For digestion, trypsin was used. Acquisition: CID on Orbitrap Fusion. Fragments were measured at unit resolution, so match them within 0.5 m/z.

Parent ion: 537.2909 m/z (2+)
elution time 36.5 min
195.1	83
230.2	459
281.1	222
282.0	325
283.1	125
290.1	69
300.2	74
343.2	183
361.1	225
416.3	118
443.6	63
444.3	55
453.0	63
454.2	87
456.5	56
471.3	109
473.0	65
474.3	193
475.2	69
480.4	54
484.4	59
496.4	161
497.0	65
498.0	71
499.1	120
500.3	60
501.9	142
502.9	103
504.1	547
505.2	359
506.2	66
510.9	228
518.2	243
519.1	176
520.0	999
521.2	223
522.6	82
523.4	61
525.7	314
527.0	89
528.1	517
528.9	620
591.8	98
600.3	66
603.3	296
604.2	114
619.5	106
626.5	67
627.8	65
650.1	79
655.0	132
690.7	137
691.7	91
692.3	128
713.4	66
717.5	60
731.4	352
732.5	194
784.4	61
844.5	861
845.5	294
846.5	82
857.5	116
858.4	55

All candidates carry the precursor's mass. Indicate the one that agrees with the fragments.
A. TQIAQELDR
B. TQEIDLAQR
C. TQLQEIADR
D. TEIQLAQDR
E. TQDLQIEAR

C.

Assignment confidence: confident
Assignments: {"b2": 230.2, "y2": 290.1, "b3": 343.2, "y3": 361.1, "b4-NH3": 454.2, "b4": 471.3, "y4": 474.3, "y4 iso1": 475.2, "precursor-H2O²⁺": 528.1, "b5": 600.3, "y5": 603.3, "y5 iso1": 604.2, "y6": 731.4, "y6 iso1": 732.5, "b7": 784.4, "y7": 844.5, "y7 iso1": 845.5}